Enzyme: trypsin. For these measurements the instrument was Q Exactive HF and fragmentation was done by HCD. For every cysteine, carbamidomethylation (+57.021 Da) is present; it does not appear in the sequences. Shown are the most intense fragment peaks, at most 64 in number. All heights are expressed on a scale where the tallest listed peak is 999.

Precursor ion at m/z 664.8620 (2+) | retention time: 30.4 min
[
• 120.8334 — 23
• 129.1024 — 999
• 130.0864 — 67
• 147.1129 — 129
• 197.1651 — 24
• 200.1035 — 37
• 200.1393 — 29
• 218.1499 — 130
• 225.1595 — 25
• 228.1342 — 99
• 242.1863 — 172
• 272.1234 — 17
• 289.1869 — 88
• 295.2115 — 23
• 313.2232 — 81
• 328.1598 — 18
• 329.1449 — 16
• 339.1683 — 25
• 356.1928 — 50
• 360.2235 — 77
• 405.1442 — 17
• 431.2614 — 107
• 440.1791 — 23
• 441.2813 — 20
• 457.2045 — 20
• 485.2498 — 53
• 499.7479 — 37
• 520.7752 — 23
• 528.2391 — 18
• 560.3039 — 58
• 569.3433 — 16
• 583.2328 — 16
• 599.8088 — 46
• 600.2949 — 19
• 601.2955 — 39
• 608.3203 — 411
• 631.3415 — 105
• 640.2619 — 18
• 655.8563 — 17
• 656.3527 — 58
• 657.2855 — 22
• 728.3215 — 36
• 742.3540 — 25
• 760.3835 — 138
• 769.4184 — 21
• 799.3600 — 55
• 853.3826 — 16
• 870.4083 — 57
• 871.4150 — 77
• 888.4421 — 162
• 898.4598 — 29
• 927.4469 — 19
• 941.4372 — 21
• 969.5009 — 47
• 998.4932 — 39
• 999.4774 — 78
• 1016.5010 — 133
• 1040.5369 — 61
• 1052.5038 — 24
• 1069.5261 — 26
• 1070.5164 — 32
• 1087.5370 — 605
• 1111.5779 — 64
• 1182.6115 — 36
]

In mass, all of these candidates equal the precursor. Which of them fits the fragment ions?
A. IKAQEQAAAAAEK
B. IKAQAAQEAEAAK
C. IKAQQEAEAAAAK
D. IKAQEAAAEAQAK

Best fit: C
How many b and y ions does each candidate match? 12 for A, 14 for B, 24 for C and 11 for D.

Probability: 99%
Identified fragments: 129.1024 y1-H2O, 1087.5370 y11, 608.3203 y12++, 242.1863 b2, 888.4421 y9, 760.3835 y8, 1016.5010 y10, 218.1499 y2, 147.1129 y1, 431.2614 y5, 631.3415 y7, 289.1869 y3, 313.2232 b3, 999.4774 y10-NH3, 871.4150 y9-NH3, 360.2235 y4, 130.0864 y1-NH3, 1111.5779 b11, 1040.5369 b10, 560.3039 y6, 656.3527 prec-NH3++, 485.2498 b9++, 969.5009 b9, 599.8088 y12-NH3++, 998.4932 y10-H2O, 200.1035 AQ internal, 499.7479 y10-H2O++, 1182.6115 b12, 1070.5164 y11-NH3, 898.4598 b8, 200.1393 y2-H2O, 1069.5261 y11-H2O, 225.1595 b2-NH3, 520.7752 b10++, 295.2115 b3-H2O, 769.4184 b7, 441.2813 b4, 457.2045 AQQE internal, 328.1598 AQQ internal, 272.1234 AEA internal, 655.8563 prec-H2O++, 569.3433 b5, 329.1449 QEA internal